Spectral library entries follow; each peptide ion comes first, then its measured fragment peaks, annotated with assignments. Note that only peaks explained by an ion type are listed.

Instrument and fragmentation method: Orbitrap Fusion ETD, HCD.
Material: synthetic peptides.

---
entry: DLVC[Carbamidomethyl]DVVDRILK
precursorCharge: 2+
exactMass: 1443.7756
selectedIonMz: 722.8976
ms2:
  129.1023: 0.22  # y1-H2O
  130.0862: 0.14  # y1-NH3
  133.0427: 0.06  # imm C(cam)
  147.1127: 0.32  # y1
  201.1234: 0.49  # a2
  229.1182: 1.00  # b2
  260.1059: 0.06  # internal VC[Carbamidomethyl]
  260.1972: 0.21  # y2
  276.0649: 0.06  # internal C[Carbamidomethyl]D
  328.1861: 0.30  # b3
  375.1335: 0.13  # internal VC[Carbamidomethyl]D
  529.3819: 0.25  # y4
  536.7562: 0.14  # b9^2
  559.3050: 0.35  # y9^2
  603.2396: 0.07  # b5
  608.8397: 0.47  # y10^2
  644.4072: 0.16  # y5
  665.3792: 0.16  # y11^2
  665.8851: 0.18  # y11^2 iso1
  702.3111: 0.08  # b6
  713.8948: 0.10  # p-H2O^2
  714.3882: 0.12  # p-NH3^2
  743.4778: 0.31  # y6
  842.5421: 0.24  # y7
  957.5788: 0.35  # y8
  1072.5021: 0.15  # b9
  1099.5979: 0.05  # y9-H2O
  1100.5826: 0.07  # y9-NH3
  1117.6022: 0.85  # y9
  1185.5959: 0.22  # b10
  1216.6613: 0.14  # y10
  1298.6746: 0.18  # b11
Confidence in the match: confident

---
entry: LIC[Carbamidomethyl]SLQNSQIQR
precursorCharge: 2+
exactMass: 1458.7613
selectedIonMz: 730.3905
ms2:
  133.0431: 0.33  # imm C(cam)
  175.1191: 0.31  # y1
  199.1805: 0.85  # a2
  227.1751: 0.34  # b2
  248.0703: 0.21  # internal C[Carbamidomethyl]S
  303.1773: 0.32  # y2
  416.2662: 0.21  # y3
  544.3214: 0.15  # y4
  608.7930: 0.16  # y10-NH3^2
  617.3043: 0.30  # y10^2
  631.3526: 0.38  # y5
  745.3967: 0.76  # y6
  856.4305: 0.25  # y7-NH3
  873.4531: 1.00  # y7
  986.5398: 0.40  # y8
  1073.5701: 0.80  # y9
  1216.5786: 0.16  # y10-NH3
  1233.6007: 0.97  # y10
Confidence in the match: confident

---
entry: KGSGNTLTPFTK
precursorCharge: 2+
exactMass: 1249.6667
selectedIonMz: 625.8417
ms2:
  129.1023: 0.94  # y1-H2O
  130.0865: 0.18  # y1-NH3
  147.1129: 0.45  # y1
  186.1239: 0.11  # b2
  217.1335: 0.10  # internal PF-CO
  230.1504: 0.12  # y2-H2O
  245.1293: 0.10  # internal PF
  248.1603: 0.58  # y2
  346.1771: 0.14  # internal TPF
  395.2299: 0.11  # y3
  492.2819: 1.00  # y4
  593.3304: 0.22  # y5
  616.8344: 0.76  # p-H2O^2
  617.3319: 0.90  # p-NH3^2
  658.3566: 0.13  # b7
  706.4178: 0.10  # y6
  741.3934: 0.26  # b8-H2O
  742.3856: 0.13  # b8-H2O iso1
  759.4000: 0.63  # b8
  1003.5203: 0.36  # b10
  1065.5626: 0.12  # y10
  1086.5675: 0.09  # b11-H2O
  1104.5732: 0.26  # b11
  1122.5774: 0.46  # y11
Confidence in the match: confident

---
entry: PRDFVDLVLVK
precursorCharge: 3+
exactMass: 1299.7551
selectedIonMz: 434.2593
ms2:
  120.0808: 0.17  # imm F
  129.1023: 0.13  # y1-H2O
  130.0863: 0.11  # y1-NH3
  147.1129: 0.29  # y1
  185.0977: 0.06  # b3^2
  185.1650: 0.17  # internal LV-CO
  201.1236: 0.12  # internal DL-CO
  213.1597: 0.22  # internal LV
  228.1705: 0.04  # y2-H2O
  229.1182: 0.13  # internal DL
  246.1812: 0.31  # y2
  254.1613: 0.05  # b2
  258.6320: 0.11  # b4^2
  308.1647: 0.03  # b5^2
  326.2444: 0.06  # internal LVL
  328.1866: 0.32  # internal VDL
  359.2653: 0.37  # y3
  365.6795: 0.21  # b6^2
  369.1882: 0.40  # b3
  441.2705: 0.17  # internal DLVL
  458.3336: 0.34  # y4
  488.2616: 0.21  # a4
  516.2567: 1.00  # b4
  571.4172: 0.16  # y5
  587.3312: 0.08  # a5
  615.3252: 0.14  # b5
  668.4360: 0.02  # y6-H2O
  686.4449: 0.39  # y6
  730.3517: 0.64  # b6
  843.4354: 0.19  # b7
  942.4976: 0.04  # b8
Confidence in the match: confident

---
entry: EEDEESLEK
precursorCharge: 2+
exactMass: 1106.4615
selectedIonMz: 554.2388
ms2:
  102.0551: 0.28  # a1
  129.1023: 0.33  # y1-H2O
  130.0865: 0.19  # y1-NH3
  147.1128: 0.48  # y1
  217.0828: 0.15  # internal ES
  231.0974: 0.29  # a2
  241.0821: 0.71  # b2-H2O
  245.0762: 0.50  # internal ED
  258.1450: 0.28  # y2-H2O
  259.0947: 0.16  # b2
  276.1552: 0.40  # y2
  356.1081: 0.49  # b3-H2O
  374.1190: 0.11  # b3
  389.2390: 0.22  # y3
  416.1877: 0.17  # y7-H2O^2
  476.2722: 0.80  # y4
  485.1514: 0.16  # b4-H2O
  587.3058: 0.20  # y5-H2O
  605.3142: 0.79  # y5
  716.3481: 0.26  # y6-H2O
  734.3572: 0.45  # y6
  849.3835: 1.00  # y7
Confidence in the match: confident